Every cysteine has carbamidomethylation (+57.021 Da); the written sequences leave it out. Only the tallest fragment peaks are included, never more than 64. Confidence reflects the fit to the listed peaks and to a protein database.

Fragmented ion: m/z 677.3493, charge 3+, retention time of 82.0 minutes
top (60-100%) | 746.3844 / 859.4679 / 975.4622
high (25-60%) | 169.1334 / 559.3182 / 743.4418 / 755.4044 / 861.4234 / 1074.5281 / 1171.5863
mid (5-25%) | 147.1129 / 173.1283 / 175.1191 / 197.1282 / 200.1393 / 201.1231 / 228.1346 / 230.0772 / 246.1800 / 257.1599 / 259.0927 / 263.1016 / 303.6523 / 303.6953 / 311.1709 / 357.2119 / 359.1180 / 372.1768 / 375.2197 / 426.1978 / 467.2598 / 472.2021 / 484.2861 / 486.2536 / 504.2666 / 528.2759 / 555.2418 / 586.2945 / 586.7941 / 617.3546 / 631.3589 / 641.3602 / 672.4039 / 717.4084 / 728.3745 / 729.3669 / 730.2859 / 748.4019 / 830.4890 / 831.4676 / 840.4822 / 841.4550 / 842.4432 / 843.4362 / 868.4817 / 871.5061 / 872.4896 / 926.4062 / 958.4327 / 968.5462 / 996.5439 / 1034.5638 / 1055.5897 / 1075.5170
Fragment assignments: 147.1129 = y1 +K; 246.1800 = y2 +V; 375.2197 = y3 +E; 504.2666 = y4 +E; 617.3546 = y5 +I; 861.4234 = y7 +DE; 975.4622 = y8 +N; 1074.5281 = y9 +V; 1171.5863 = y10 +P; 586.2945 = y10++; 257.1599 = b2 +KQ; 484.2861 = b4 +NL; 631.3589 = b5 +F; 746.3844 = b6 +D; 859.4679 = b7 +L; 1055.5897 = b9 +PV; 357.2119 = y3-H2O; 486.2536 = y4-H2O; 958.4327 = y8-NH3; 467.2598 = b4-NH3; 728.3745 = b6-H2O; 729.3669 = b6-NH3; 841.4550 = b7-H2O; 842.4432 = b7-NH3; 831.4676 = a7; 169.1334 = internal PV-CO; 197.1282 = internal PV; 200.1393 = internal NL-CO; 228.1346 = internal NL; 230.0772 = internal ND; 259.0927 = internal EE; 263.1016 = internal FD; 311.1709 = internal PVN; 359.1180 = internal NDE; 372.1768 = internal EIE; 426.1978 = internal PVND; 472.2021 = internal NDEI; 555.2418 = internal PVNDE; 586.7941 = y10++ iso1
Ranked matches: {"KQNLFDLPVNDEIEEVK": "probable"}
Molecular formula: C90H144N22O31 | Error: -5.3 ppm | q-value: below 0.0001 | Taxon: Streptococcus mutans | Neutral mass: 2029.026 Da | Order not shown by the fragments: K1-Q2, N3-L4, D11-E12

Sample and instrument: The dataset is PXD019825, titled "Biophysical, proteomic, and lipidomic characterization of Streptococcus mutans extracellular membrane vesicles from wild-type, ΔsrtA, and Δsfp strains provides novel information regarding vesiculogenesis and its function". The analysed material came from Streptococcus mutans serotype C. The sample: material: cytoplasmic membrane; medium: Terleckyj defined medium; genotype: wild type. The digesting enzyme was trypsin. Measured on Q Exactive HF.